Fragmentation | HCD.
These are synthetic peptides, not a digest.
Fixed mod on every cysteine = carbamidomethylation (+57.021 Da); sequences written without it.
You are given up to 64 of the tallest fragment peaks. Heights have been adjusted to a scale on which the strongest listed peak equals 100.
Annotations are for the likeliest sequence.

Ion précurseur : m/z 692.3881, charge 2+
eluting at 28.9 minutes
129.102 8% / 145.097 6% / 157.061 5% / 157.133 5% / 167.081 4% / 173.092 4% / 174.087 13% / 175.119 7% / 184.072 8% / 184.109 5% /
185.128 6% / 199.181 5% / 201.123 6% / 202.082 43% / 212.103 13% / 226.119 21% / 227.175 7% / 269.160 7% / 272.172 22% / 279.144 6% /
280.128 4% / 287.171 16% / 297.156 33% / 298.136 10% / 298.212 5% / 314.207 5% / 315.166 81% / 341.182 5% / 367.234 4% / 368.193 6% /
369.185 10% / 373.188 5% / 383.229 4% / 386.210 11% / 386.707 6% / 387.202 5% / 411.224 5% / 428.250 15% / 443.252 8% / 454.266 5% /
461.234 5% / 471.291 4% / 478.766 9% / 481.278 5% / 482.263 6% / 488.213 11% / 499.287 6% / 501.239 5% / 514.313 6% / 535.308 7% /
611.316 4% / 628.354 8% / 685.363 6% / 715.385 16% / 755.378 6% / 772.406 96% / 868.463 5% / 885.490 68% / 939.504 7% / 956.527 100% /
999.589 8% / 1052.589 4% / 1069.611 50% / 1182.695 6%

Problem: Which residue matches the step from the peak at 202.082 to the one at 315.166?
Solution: They sit 113.084 apart, and that matches leucine or isoleucine (L/I) (residue mass 113.084).

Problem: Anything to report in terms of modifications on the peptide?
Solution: No modification to report.

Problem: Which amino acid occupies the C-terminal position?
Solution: R, arginine.

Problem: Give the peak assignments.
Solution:
157.133  int(LA-CO)
174.087  a2
175.119  y1
184.072  b2-H2O
184.109  int(NP-CO)
185.128  int(LA)
199.181  int(LL-CO)
201.123  int(SL)
202.082  b2
212.103  int(NP)
227.175  int(LL)
272.172  y2
287.171  a3
297.156  b3-H2O
298.136  b3-NH3
298.212  int(LLA)
314.207  int(SLL)
315.166  b3
369.185  y3-NH3
386.707  y7^2
411.224  b4-NH3
428.250  b4
443.252  y8^2
471.291  a5
478.766  y9^2
481.278  b5-H2O
482.263  b5-NH3
499.287  b5
514.313  y4
535.308  y10^2
628.354  y5
715.385  y6
755.378  y7-NH3
772.406  y7
868.463  y8-NH3
885.490  y8
939.504  y9-NH3
956.527  y9
1052.589  y10-NH3
1069.611  y10
1182.695  y11

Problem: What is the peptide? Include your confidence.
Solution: NSLLALGSNKNPR
Certainty: very strong, 99%

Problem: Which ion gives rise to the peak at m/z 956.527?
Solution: m/z 956.527: y9, the last 9 residues (ALGSNKNPR), charge 1+.

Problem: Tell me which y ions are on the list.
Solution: y1, y2, y4, y5, y6, y7, y8, y9, y10 and y11.